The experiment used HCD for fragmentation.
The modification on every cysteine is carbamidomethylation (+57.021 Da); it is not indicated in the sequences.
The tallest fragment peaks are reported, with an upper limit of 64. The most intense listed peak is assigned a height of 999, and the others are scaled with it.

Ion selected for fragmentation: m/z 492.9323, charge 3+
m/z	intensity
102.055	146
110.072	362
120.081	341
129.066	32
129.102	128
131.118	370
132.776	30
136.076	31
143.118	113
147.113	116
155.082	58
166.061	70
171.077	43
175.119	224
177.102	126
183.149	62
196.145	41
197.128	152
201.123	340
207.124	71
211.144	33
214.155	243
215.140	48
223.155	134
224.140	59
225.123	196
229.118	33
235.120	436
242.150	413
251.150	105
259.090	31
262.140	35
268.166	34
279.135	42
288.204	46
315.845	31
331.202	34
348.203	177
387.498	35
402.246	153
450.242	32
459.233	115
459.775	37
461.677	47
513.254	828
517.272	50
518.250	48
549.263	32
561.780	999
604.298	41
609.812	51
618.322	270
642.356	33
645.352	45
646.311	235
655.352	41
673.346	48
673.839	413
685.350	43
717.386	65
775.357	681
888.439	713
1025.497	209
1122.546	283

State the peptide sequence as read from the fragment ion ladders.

The precursor is at m/z 492.9323, its charge is 3+, and its neutral mass is 1475.775 Da.

From a start of water plus a proton (19.018), the y ions read from the C-terminal end:
y1 175.119: +156.101 = R
y2 288.204: +113.085 = L/I
y3 402.246: +114.042 = N
y4 517.272: +115.026 = D
y5 646.311: +129.039 = E
y6 775.357: +129.046 = E
y7 888.439: +113.082 = L/I
y8 1025.497: +137.058 = H
y9 1122.546: +97.049 = P
Between the last y ion and the whole peptide (MH+): 354.24 = an unread stretch

That gives [354.24 Da]PHLEEDNLR; these steps do not settle the rest. Leu and Ile weigh the same, so both are written L.

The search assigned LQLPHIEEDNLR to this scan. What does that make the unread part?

LQL weighs 354.227, for the gap of 354.24.
Total: 1475.773 Da calculated, 1475.775 Da from the precursor.

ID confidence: almost certain
Peak identities: 102.055: imm. E, 110.072: imm. H, 175.119: y1, 183.149: int(LP-CO), 207.124: int(PH-CO), 211.144: int(LP), 214.155: a2, 223.155: int(HI-CO), 224.140: b2-H2O, 225.123: b2-NH3, 235.120: int(PH), 242.150: b2, 251.150: int(HI), 259.090: int(EE), 288.204: y2, 348.203: int(LPH), 402.246: y3, 513.254: y8++, 517.272: y4, 561.780: y9++, 609.812: y10-NH3++, 618.322: y10++, 646.311: y5, 673.346: y11-H2O++, 673.839: y11-NH3++, 775.357: y6, 888.439: y7, 1025.497: y8, 1122.546: y9